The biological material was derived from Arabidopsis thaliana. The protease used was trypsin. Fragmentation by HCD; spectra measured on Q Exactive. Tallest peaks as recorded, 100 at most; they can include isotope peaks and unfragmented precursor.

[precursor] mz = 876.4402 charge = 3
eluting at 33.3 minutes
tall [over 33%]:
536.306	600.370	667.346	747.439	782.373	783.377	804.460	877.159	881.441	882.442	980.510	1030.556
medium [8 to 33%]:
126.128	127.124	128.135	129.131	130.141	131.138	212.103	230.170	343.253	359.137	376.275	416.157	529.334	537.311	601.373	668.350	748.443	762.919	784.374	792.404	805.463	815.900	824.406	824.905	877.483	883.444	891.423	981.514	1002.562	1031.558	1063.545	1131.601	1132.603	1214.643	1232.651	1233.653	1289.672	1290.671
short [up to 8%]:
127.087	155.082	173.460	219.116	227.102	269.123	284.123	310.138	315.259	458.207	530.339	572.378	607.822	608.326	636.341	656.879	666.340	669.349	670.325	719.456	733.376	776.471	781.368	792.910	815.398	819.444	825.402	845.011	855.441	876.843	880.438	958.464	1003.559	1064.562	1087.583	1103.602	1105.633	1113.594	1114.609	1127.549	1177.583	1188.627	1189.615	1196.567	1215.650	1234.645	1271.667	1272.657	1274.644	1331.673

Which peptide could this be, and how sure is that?
(+229.16)-IWAFGPETTGPNM(+15.99)VVDMC(+57.02)K(+229.16) (almost certain)

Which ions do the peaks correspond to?
y1 376.275, y2 536.306, y3 667.346, y4 782.373, y5 881.441, y6 980.510, y7 1127.549, b1 343.253, b2 529.334, b3 600.370, b4 747.439, b5 804.460, b7 1030.556, b8 1131.601, b9 1232.651, b10 1289.672, y7-CH4SO 1063.545, y8-CH4SO 1177.583, y9-CH4SO 1274.644, y10-CH4SO 1331.673, b8-H2O 1113.594, b9-H2O 1214.643, b10-H2O 1271.667, a1 315.259, a3 572.378, a7 1002.562, a8 1103.602, int GP-CO 127.087, int GP 155.082, int PN 212.103, int PE 227.102, int GPN 269.123, int GPE 284.123, int PNM(+15.99) 359.137, int GPNM(+15.99) 416.157, int PNM(+15.99)V 458.207, tag ion 230.170, reporter ion 126.128, reporter ion 127.124, reporter ion 128.135, reporter ion 129.131, reporter ion 130.141, reporter ion 131.138, b2 isotope 530.339, y2 isotope 537.311, b3 isotope 601.373, y3 isotope 668.350, y3 2nd isotope 669.349, b4 isotope 748.443, y4 isotope 783.377, y4 2nd isotope 784.374, b5 isotope 805.463, y5 isotope 882.442, y5 2nd isotope 883.444, y6 isotope 981.514, a7 isotope 1003.559, b7 isotope 1031.558, b8 isotope 1132.603, b9-H2O isotope 1215.650, b9 isotope 1233.653, b10 isotope 1290.671

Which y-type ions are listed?
y1, y2, y3, y4, y5, y6 and y7.

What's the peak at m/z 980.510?
The signal at m/z 980.510 is annotated y6: the last 6 residues (VVDMCK), charge 1+.